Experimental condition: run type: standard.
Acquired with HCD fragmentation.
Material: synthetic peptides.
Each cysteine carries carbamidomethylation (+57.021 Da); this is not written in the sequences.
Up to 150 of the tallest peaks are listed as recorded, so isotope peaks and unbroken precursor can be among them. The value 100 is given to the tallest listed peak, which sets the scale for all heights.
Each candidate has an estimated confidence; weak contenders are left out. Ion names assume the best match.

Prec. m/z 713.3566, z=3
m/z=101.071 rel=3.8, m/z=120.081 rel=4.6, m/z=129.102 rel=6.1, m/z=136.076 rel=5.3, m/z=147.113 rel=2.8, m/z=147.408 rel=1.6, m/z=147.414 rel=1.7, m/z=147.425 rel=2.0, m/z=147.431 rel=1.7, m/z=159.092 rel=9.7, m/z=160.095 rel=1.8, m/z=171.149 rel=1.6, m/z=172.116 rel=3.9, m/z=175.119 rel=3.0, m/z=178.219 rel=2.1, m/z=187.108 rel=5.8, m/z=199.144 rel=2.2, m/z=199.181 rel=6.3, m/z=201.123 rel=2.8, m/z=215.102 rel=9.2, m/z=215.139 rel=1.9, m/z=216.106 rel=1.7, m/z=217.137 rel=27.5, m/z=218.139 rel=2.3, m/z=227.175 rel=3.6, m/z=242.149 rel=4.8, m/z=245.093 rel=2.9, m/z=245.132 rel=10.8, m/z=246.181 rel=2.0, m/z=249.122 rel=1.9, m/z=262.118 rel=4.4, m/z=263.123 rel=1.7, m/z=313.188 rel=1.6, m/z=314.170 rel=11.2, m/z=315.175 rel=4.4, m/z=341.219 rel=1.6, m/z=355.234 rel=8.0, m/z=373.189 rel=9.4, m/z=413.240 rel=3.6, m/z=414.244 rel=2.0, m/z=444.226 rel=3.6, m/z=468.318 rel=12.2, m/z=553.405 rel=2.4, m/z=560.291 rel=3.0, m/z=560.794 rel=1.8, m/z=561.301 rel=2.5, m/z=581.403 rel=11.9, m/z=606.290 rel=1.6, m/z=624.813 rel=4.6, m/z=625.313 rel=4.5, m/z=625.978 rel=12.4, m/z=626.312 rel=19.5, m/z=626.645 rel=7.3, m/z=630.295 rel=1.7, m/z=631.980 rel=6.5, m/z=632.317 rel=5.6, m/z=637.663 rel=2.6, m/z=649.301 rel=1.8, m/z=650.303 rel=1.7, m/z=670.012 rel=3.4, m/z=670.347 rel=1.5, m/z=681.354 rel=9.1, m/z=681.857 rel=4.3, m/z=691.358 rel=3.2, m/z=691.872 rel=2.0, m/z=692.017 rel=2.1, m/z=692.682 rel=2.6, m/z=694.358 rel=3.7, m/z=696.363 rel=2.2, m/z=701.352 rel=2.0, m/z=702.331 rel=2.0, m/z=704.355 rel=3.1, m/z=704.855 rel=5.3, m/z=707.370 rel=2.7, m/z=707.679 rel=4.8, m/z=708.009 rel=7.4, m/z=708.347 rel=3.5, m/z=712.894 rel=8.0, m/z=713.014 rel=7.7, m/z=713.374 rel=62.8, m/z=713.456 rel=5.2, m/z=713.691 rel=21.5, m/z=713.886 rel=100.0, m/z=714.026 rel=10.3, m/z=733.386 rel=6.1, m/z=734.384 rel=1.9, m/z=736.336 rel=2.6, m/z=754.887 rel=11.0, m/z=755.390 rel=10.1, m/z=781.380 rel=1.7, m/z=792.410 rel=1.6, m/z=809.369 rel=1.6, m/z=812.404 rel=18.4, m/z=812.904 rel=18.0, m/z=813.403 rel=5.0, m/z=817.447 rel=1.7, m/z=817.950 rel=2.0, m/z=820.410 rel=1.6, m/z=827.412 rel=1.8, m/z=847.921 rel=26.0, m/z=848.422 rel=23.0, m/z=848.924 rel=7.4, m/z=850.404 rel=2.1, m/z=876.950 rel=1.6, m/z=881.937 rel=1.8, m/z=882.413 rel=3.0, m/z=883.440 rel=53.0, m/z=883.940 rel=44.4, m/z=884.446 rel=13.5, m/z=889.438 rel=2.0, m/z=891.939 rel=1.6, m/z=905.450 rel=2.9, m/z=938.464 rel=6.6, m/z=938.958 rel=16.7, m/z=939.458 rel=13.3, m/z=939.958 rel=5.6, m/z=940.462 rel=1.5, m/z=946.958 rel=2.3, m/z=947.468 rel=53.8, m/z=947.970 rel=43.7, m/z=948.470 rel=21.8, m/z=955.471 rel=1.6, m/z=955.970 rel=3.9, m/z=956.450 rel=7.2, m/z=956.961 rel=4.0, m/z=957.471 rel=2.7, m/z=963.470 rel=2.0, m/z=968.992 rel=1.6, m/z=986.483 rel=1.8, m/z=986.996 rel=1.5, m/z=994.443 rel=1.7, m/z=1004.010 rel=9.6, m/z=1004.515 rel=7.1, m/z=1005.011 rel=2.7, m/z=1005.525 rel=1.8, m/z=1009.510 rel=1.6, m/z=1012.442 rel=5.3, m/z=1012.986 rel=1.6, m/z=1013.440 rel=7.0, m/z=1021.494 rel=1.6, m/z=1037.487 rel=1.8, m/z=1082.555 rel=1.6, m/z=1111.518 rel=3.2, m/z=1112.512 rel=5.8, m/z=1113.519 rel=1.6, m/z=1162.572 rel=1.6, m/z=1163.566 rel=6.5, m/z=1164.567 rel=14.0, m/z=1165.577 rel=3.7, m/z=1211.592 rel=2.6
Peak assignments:
101.071 → imm(Q)
120.081 → imm(F)
175.119 → y(1)
201.123 → int. LS
217.137 → a(2)
218.139 → a(2) 13C
242.149 → int. LQ
245.132 → b(2)
313.188 → int. LQA
373.189 → b(3)
444.226 → b(4)
560.291 → y(10) 2+
560.794 → y(10) 2+ 13C
561.301 → y(10) 2+ 13C2
624.813 → y(11) 2+
625.313 → y(11) 2+ 13C
630.295 → b(6)
631.980 → y(17) 3+
632.317 → y(17) 3+ 13C
681.354 → y(12) 2+
681.857 → y(12) 2+ 13C
707.679 → precursor-NH3 3+
708.009 → precursor-NH3 3+ 13C
708.347 → precursor-NH3 3+ 13C2
733.386 → y(7)
734.384 → y(7) 13C
754.887 → y(13) 2+
755.390 → y(13) 2+ 13C
812.404 → y(14) 2+
812.904 → y(14) 2+ 13C
813.403 → y(14) 2+ 13C2
847.921 → y(15) 2+
848.422 → y(15) 2+ 13C
848.924 → y(15) 2+ 13C2
882.413 → b(16) 2+
883.440 → y(16) 2+
883.940 → y(16) 2+ 13C
884.446 → y(16) 2+ 13C2
938.464 → y(17)-H2O 2+
938.958 → b(17) 2+
939.458 → b(17) 2+ 13C
939.958 → b(17) 2+ 13C2
940.462 → b(17) 2+ 13C3
947.468 → y(17) 2+
947.970 → y(17) 2+ 13C
948.470 → y(17) 2+ 13C2
963.470 → y(9)
1004.010 → y(18) 2+
1004.515 → y(18) 2+ 13C
1005.011 → y(18) 2+ 13C2
Putative peptide: MLQAADFIERTETAGELSR
Certainty: 99%
PTMs: none
Monoisotopic mass: 2137.0474 Da
Precursor mass error: +0.3 ppm
Measured neutral mass: 2137.048 Da